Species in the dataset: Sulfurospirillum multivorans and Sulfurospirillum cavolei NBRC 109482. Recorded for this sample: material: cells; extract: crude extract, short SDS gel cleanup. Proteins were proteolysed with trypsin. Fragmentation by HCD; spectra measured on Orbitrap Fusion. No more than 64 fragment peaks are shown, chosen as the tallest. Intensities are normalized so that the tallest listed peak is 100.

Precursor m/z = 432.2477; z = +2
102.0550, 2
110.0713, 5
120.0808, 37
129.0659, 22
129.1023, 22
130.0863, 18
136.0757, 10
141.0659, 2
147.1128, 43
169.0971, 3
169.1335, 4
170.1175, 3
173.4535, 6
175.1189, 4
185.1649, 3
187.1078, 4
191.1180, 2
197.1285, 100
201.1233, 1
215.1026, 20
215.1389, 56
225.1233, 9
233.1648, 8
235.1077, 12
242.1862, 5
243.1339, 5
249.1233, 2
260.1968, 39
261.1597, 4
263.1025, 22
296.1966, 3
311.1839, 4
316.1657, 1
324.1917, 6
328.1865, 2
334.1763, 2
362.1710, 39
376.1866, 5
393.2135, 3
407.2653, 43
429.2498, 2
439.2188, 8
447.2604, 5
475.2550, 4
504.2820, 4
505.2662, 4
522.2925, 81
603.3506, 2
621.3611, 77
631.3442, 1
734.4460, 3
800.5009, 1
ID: EIVDFLK [confident, 99%]
Mass error: +1.0 ppm
Matched intensity: 76%
Cleavages seen: 6 of 6
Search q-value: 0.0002
Stretches of unproven order: none
Peak assignments: 102.0550 a1, 120.0808 F immonium, 129.1023 y1-H2O, 130.0863 y1-NH3, 147.1128 y1, 187.1078 int(VD-CO), 215.1026 int(VD), 215.1389 a2, 225.1233 b2-H2O, 233.1648 int(FL-CO), 235.1077 int(DF-CO), 242.1862 y2-H2O, 243.1339 b2, 260.1968 y2, 261.1597 int(FL), 263.1025 int(DF), 311.1839 y5 2+, 324.1917 b3-H2O, 328.1865 int(IVD), 362.1710 int(VDF), 376.1866 int(DFL), 407.2653 y3, 439.2188 b4-H2O, 475.2550 int(IVDF), 504.2820 y4-H2O, 505.2662 y4-NH3, 522.2925 y4, 603.3506 y5-H2O, 621.3611 y5, 734.4460 y6